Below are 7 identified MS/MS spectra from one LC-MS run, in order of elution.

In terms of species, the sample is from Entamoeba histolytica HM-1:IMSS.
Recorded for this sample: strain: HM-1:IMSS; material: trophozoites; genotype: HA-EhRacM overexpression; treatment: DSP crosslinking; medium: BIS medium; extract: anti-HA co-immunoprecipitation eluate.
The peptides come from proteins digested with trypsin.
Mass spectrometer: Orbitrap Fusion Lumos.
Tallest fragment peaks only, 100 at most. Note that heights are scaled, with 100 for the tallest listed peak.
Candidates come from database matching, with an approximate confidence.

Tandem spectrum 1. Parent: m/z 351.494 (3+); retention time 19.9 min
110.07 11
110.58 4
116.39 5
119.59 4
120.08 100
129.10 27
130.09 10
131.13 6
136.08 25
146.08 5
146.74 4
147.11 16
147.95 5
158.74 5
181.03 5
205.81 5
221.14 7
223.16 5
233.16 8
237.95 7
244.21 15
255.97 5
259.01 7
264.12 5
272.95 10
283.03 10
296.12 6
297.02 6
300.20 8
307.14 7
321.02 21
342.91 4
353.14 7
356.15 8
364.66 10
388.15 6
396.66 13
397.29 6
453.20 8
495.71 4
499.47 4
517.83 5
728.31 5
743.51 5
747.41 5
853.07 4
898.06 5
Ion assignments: immonium H at 110.07 | immonium F at 120.08 | y(1)-H2O at 129.10 | y(1)-NH3 at 130.09 | y(1) at 147.11 | a(2) at 233.16 | y(4)-CH4SO 2+ at 264.12 | y(4) 2+ at 296.12 | y(2) at 307.14 | y(5) 2+ at 353.14 | b(6)-H2O 2+ at 364.66 | y(6)-NH3 2+ at 388.15 | y(6) 2+ at 396.66 | y(7) 2+ at 453.20 | b(6)-H2O at 728.31
Possible sequences:
1. FLSNHM[+15.9949]C[+57.0215]K (near certain)
Formula: C44H69N13O13S2

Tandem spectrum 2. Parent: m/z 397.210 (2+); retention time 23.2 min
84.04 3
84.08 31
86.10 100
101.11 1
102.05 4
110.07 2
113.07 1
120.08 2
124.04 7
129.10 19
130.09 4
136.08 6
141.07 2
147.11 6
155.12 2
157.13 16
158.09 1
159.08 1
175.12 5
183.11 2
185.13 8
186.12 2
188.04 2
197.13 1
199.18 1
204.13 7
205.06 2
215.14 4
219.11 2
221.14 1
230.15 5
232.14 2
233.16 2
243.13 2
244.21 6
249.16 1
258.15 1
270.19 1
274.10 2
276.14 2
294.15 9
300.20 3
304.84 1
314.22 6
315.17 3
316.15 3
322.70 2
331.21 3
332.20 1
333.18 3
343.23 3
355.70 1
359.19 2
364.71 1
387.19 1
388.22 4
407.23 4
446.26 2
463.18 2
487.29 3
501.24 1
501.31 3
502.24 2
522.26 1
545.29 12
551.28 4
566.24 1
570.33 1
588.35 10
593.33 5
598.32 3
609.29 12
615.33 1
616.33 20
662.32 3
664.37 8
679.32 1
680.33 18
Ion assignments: immonium K-NH3 at 84.08 | immonium L/I at 86.10 | immonium K at 101.11 | y(1)-H2O at 129.10 | y(1)-NH3 at 130.09 | int. AS-H2O at 141.07 | y(1) at 147.11 | a(2) at 157.13 | int. AS at 159.08 | b(2) at 185.13 | y(2)-CH4SO at 230.15 | int. ASD at 274.10 | y(2)-H2O at 276.14 | y(2) at 294.15 | int. SDI at 316.15 | y(3)-CH4SO at 343.23 | a(4) at 359.19 | b(4) at 387.19 | y(3) at 407.23 | int. SDIM[+15.9949] at 463.18 | y(4) at 522.26 | y(5)-CH4SO at 545.29 | y(5) at 609.29 | y(6)-CH4SO at 616.33 | y(6)-H2O at 662.32 | y(6) at 680.33
Possible sequences:
1. IASDIM[+15.9949]K (near certain)
Formula: C33H60N8O12S
Another precursor seems to contribute: KAFIEGK (2+, m/z 396.73): y(2) at 204.13 | y(3) at 333.18 | y(4) at 446.26 | y(5) at 593.33 | y(6) at 664.37

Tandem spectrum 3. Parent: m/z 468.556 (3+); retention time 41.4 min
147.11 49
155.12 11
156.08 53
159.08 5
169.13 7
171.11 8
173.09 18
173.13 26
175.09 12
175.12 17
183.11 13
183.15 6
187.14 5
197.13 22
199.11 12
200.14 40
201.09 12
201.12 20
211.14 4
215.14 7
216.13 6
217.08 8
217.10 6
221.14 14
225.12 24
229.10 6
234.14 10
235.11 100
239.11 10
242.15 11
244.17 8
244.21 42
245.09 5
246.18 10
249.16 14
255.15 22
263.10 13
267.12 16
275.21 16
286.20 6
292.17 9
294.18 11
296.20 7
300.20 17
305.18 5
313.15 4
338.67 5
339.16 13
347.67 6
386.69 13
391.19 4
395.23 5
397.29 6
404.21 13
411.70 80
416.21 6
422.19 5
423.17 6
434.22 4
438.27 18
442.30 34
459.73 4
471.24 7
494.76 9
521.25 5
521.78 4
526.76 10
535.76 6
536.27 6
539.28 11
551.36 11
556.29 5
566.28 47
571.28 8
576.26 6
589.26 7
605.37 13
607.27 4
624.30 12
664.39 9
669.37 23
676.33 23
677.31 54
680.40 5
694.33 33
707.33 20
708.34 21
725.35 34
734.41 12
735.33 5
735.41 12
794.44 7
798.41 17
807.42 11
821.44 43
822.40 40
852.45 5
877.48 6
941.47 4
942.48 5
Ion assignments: y(1) at 147.11 | a(2) at 235.11 | b(2)-H2O at 245.09 | b(2) at 263.10 | y(2) at 275.21 | y(3) at 438.27 | y(7) 2+ at 471.24 | y(8)-H2O 2+ at 526.76 | y(8) 2+ at 535.76 | y(8) 2+ iso1 at 536.27 | y(9)-CH4SO 2+ at 539.28 | y(4) at 551.36 | y(9) 2+ at 571.28 | y(5) at 680.40 | y(6) at 794.44 | y(7)-CH4SO at 877.48 | y(7) at 941.47 | y(7) iso1 at 942.48
Possible sequences:
1. DFAEM[+15.9949]NEIYKK (near certain)
Formula: C62H94N14O21S

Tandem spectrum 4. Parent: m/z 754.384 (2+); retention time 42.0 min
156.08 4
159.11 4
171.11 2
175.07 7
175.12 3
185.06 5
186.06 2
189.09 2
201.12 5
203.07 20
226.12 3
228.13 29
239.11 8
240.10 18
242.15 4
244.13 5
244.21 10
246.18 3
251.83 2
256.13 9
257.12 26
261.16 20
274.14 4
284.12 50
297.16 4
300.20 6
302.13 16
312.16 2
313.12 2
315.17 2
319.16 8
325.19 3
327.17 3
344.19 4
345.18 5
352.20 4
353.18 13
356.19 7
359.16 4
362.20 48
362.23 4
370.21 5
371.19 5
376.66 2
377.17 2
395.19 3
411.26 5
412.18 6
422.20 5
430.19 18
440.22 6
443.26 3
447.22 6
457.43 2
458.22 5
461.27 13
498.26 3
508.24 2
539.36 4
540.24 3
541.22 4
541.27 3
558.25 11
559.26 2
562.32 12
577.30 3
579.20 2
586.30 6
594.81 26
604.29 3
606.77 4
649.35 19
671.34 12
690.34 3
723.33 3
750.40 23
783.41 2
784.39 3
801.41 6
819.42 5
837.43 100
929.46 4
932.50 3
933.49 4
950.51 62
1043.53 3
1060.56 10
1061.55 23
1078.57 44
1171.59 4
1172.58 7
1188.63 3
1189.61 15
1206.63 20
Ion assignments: a(2) at 175.07 | b(2)-H2O at 185.06 | int. ST at 189.09 | int. LS at 201.12 | b(2) at 203.07 | int. VQ at 228.13 | int. QL at 242.15 | y(2)-NH3 at 244.13 | int. QQ at 257.12 | y(2) at 261.16 | a(3) at 274.14 | b(3)-H2O at 284.12 | int. SVQ-H2O at 297.16 | b(3) at 302.13 | int. SVQ at 315.17 | y(3)-H2O at 344.19 | y(3)-NH3 at 345.18 | int. VQQ at 356.19 | y(3) at 362.20 | int. QQL at 370.21 | int. STST at 377.17 | b(4)-H2O at 412.18 | b(4) at 430.19 | y(4)-H2O at 443.26 | y(4) at 461.27 | b(5)-H2O at 540.24 | b(5)-NH3 at 541.22 | b(5) at 558.25 | y(5) at 562.32 | y(11)-H2O 2+ at 594.81 | y(6) at 649.35 | b(6) at 671.34 | y(7) at 750.40 | y(8)-H2O at 819.42 | y(8) at 837.43 | y(9)-H2O at 932.50 | y(9)-NH3 at 933.49 | y(9) at 950.51 | y(10)-H2O at 1060.56 | y(10)-NH3 at 1061.55 | y(10) at 1078.57 | y(11)-H2O at 1188.63 | y(11)-NH3 at 1189.61 | y(11) at 1206.63
Possible sequences:
1. DSVQQLSTSTVTNK (near certain)
Formula: C61H106N18O26

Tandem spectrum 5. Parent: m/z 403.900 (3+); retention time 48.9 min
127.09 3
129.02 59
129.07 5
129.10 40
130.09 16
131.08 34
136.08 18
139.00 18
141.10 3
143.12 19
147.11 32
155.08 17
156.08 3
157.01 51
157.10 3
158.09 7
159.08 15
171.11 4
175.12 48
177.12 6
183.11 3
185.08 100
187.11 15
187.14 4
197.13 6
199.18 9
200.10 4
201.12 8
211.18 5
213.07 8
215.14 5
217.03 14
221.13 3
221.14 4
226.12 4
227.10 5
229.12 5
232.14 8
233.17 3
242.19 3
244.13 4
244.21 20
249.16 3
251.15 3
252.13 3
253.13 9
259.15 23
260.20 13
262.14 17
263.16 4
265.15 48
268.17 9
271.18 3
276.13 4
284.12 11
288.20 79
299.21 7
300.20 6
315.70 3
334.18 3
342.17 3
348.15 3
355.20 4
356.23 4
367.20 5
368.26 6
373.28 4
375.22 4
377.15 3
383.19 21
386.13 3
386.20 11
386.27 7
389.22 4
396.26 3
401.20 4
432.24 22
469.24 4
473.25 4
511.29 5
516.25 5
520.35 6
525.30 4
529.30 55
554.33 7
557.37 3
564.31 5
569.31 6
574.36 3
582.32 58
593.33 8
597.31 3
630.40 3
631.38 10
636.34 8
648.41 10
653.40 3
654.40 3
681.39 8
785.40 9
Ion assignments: y(1)-H2O at 129.10 | y(1)-NH3 at 130.09 | b(3)-H2O 2+ at 141.10 | y(1) at 147.11 | y(2)-H2O at 244.13 | y(2) at 262.14 | b(5) 2+ at 263.16 | y(5) 2+ at 265.15 | int. GLP at 268.17 | int. PEG at 284.12 | b(3) at 299.21 | y(3) at 375.22 | int. PEGV at 383.19 | b(4) at 396.26 | y(4) at 432.24 | y(5)-H2O at 511.29 | b(5) at 525.30 | y(5) at 529.30 | a(6) at 554.33 | b(6)-H2O at 564.31 | b(6) at 582.32 | a(7) at 653.40 | b(7) at 681.39
Possible sequences:
1. KGLPEGVPGLDK (near certain)
Formula: C54H92N14O17

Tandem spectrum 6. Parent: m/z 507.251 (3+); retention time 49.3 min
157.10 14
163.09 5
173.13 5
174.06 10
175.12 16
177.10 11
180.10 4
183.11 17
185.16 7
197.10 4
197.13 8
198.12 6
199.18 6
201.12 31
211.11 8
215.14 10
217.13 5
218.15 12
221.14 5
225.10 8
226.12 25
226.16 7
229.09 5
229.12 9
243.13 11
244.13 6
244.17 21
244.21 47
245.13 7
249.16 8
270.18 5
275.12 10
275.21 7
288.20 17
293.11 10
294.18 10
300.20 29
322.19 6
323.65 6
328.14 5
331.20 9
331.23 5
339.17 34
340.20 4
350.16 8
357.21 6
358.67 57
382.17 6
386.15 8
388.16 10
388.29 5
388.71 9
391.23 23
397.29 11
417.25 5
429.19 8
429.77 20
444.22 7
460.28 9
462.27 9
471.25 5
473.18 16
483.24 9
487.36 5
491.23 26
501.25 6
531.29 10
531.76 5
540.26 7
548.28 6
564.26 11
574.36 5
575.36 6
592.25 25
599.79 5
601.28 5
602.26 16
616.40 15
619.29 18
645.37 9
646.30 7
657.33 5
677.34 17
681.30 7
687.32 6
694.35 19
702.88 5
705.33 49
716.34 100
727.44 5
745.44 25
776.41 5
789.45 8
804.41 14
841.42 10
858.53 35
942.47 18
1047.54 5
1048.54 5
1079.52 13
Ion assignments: y(3)-H2O 2+ at 157.10 | a(2) at 177.10 | y(2)-H2O at 226.16 | y(2) at 244.17 | y(3) at 331.20 | y(6)-NH3 2+ at 350.16 | y(6) 2+ at 358.67 | int. PQC[+57.0215] at 386.15 | int. SHY at 388.16 | b(4) at 429.19 | int. PQC[+57.0215]S at 473.18 | y(4) at 491.23 | p-H2O 3+ at 501.25 | a(5) at 564.26 | b(5) at 592.25 | y(5)-H2O at 601.28 | y(5)-NH3 at 602.26 | y(5) at 619.29 | a(6) at 677.34 | b(12) 2+ at 687.32 | b(6) at 705.33 | y(6) at 716.34 | a(7) at 776.41 | b(7) at 804.41
Possible sequences:
1. GFSHYLVPQC[+57.0215]SPK (near certain)
Formula: C69H102N18O19S
Another precursor seems to contribute: GVLEEVIKK (2+, m/z 507.81): b(3) at 270.18 | y(2) at 275.21 | y(3) at 388.29 | y(4) at 487.36 | y(5) at 616.40 | y(6) at 745.44 | y(7) at 858.53

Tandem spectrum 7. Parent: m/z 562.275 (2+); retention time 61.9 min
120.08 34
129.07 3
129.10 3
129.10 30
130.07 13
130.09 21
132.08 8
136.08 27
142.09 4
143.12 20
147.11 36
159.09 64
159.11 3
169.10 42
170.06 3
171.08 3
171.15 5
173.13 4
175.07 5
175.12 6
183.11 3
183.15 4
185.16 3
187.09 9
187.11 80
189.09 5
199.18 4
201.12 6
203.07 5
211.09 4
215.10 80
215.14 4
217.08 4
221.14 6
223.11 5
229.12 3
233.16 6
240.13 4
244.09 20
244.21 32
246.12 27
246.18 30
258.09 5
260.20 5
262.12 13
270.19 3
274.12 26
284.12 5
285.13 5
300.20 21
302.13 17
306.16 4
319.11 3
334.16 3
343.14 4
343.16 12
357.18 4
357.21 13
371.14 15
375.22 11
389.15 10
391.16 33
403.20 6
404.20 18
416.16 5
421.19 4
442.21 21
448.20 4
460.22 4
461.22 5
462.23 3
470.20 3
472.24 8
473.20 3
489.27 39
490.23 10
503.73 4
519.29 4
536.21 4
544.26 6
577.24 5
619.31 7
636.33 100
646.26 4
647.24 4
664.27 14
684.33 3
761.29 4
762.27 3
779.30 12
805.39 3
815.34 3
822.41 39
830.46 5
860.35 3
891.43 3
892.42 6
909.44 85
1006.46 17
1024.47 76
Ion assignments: immonium F at 120.08 | y(1)-H2O at 129.10 | y(1)-NH3 at 130.09 | y(1) at 147.11 | immonium W at 159.09 | int. DS-CO at 175.07 | a(2) at 187.11 | int. EV-CO at 201.12 | int. DS at 203.07 | b(2) at 215.10 | int. EV at 229.12 | int. NE at 244.09 | int. SW-CO at 246.12 | y(2) at 246.18 | int. FN at 262.12 | int. SW at 274.12 | b(3)-H2O at 284.12 | b(3) at 302.13 | int. WF-CO at 306.16 | int. WF at 334.16 | int. NEV at 343.16 | y(3)-H2O at 357.21 | int. DSW-H2O at 371.14 | y(3) at 375.22 | int. DSW at 389.15 | int. FNE at 391.16 | y(6)-NH3 2+ at 403.20 | int. SWF at 421.19 | int. WFN at 448.20 | b(4)-H2O at 470.20 | y(4)-NH3 at 472.24 | y(4) at 489.27 | int. FNEV at 490.23 | y(8)-H2O 2+ at 503.73 | int. DSWF at 536.21 | int. WFNE at 577.24 | y(5)-NH3 at 619.31 | y(5) at 636.33 | y(6)-NH3 at 805.39 | y(6) at 822.41 | b(7)-H2O at 860.35 | y(7)-H2O at 891.43 | y(7)-NH3 at 892.42 | y(7) at 909.44 | y(8)-H2O at 1006.46 | y(8) at 1024.47
Possible sequences:
1. VDSWFNEVK (near certain)
Formula: C52H74N12O16